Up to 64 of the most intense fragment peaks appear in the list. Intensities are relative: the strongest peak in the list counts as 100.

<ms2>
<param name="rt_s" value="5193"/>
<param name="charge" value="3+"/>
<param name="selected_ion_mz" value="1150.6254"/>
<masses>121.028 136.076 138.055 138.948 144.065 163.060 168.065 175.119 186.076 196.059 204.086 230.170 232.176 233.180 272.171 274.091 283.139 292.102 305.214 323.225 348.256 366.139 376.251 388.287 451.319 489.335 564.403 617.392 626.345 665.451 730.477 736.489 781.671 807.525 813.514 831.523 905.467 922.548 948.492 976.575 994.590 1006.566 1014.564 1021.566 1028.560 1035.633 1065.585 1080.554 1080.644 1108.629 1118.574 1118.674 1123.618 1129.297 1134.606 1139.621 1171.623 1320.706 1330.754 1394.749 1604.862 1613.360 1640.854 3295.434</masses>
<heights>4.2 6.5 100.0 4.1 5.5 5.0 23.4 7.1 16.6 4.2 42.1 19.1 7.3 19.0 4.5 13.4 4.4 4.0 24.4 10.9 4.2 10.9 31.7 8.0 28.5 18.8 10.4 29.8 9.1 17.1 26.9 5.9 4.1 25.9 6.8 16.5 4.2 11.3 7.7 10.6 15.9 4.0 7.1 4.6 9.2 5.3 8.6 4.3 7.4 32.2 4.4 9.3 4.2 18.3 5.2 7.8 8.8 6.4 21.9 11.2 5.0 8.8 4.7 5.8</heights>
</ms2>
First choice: [TMTpro]-AIQLTYNPDESSK[TMTpro]PN[Deamidated]M[Oxidation]IDAATLK[TMTpro]
Assignment confidence: fairly high, 90%
Modifications: a TMTpro tag on the N-terminus, a TMTpro tag on K13, deamidation on N15, oxidation on M16 and a TMTpro tag on K23
Calculated mass: 3448.8581 Da
Error: -1.1 ppm
Matched intensity: 53%
Bond coverage: 17 of 22
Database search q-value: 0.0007
Organism: Homo sapiens
Observed mass: 3448.854 Da
Matched peaks:
ion	m/z
b(7)	1108.629
b(1)	376.251
b(3)	617.392
y(1)	451.319
b(4)	730.477
y(5)	807.525
cleaved tag	305.214
y(10)-CH4SO	1330.754
b(2)	489.335
precursor-CH4SO^3+	1129.297
y(3)	665.451
b(5)	831.523
b(6)	994.590
y(6)	922.548
y(10)	1394.749
b(6)-H2O	976.575
y(2)	564.403
y(8)-CH4SO	1118.674
b(13)^2+	1028.560
y(16)^2+	1171.623
y(14)^2+	1065.585
y(16)-CH4SO^2+	1139.621
int. PDESSK[TMTpro]	948.492
b(5)-H2O	813.514
immonium Y	136.076
b(9)	1320.706
y(4)	736.489
y(7)	1035.633
b(15)^2+	1134.606
a(1)	348.256

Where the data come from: Taxon: Homo sapiens. The enzyme used for digestion was trypsin. Peptides were fragmented with HCD and the spectra were recorded on Orbitrap Exploris 480.